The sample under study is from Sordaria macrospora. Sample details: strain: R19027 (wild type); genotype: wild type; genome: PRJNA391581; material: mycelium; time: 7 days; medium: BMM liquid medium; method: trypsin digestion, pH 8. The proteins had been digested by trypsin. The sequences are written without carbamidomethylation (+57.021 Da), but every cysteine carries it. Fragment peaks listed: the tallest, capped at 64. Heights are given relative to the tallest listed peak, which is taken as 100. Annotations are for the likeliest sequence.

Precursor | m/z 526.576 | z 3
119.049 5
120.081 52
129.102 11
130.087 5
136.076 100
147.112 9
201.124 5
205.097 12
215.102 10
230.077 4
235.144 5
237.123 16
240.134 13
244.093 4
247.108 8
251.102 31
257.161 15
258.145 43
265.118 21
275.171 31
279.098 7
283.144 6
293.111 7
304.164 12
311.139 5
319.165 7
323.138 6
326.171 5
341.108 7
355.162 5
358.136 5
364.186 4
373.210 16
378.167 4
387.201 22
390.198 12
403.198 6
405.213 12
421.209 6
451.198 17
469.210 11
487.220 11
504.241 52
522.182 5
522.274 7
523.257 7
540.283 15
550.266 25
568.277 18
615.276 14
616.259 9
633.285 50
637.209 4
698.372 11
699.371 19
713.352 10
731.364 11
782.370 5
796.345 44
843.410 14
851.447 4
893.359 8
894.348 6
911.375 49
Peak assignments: {"147.112": "y1+", "275.171": "y2+", "390.198": "y3+", "504.241": "y4+", "633.285": "y5+", "796.345": "y6+", "911.375": "y7+", "205.097": "b2+", "304.164": "b3+", "405.213": "b4+", "568.277": "b5+", "782.370": "b7+", "129.102": "y1-H2O+", "130.087": "y1-NH3+", "257.161": "y2-H2O+", "258.145": "y2-NH3+", "487.220": "y4-NH3+", "615.276": "y5-H2O+", "616.259": "y5-NH3+", "893.359": "y7-H2O+", "894.348": "y7-NH3+", "387.201": "b4-H2O+", "550.266": "b5-H2O+", "540.283": "a5+", "201.124": "internal-VT", "215.102": "internal-VD", "230.077": "internal-ND", "237.123": "internal-TY-CO", "244.093": "internal-EN", "247.108": "internal-TY-H2O", "251.102": "internal-DY-CO", "265.118": "internal-TY", "279.098": "internal-DY", "293.111": "internal-YE", "358.136": "internal-NDQ", "364.186": "internal-VTY", "378.167": "internal-YVD", "421.209": "internal-GVTY", "522.182": "internal-DYEN", "120.081": "Imm-F", "136.076": "Imm-Y"}
Plausible peptides:
- FGVTYVDYENDQK, probability 0.99
PTMs: none
Molecular formula: C71H100N16O25
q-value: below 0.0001
Protein match: beta-glucosidase (SMACR_02293, A0A8S8ZHS7)
Protein positions: 443-455
Taxon: Sordaria macrospora
Precursor neutral mass: 1576.706 Da